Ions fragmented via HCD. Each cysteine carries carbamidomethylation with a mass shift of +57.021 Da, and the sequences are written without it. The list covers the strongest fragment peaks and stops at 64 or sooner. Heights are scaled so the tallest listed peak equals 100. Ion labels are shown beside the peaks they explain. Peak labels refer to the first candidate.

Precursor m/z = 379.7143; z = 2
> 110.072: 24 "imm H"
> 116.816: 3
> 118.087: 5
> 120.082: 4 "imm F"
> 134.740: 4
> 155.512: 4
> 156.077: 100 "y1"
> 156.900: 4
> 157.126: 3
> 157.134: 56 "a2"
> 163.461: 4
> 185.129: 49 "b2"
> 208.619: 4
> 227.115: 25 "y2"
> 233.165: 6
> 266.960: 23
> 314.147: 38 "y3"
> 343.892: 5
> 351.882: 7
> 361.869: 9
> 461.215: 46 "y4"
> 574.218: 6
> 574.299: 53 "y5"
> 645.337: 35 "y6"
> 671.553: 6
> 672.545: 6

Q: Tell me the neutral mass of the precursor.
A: The calculation (m/z − 1.00728) × 2 returns 757.414 Da.

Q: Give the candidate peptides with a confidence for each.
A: LALFSAH
Confidence: near certain, 99%
Could also be: n/a

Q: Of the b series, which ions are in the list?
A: b2.

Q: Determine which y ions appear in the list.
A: y1, y2, y3, y4, y5 and y6.

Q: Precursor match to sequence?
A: That is an error of +2.3 ppm, since the calculated m/z is 379.7134.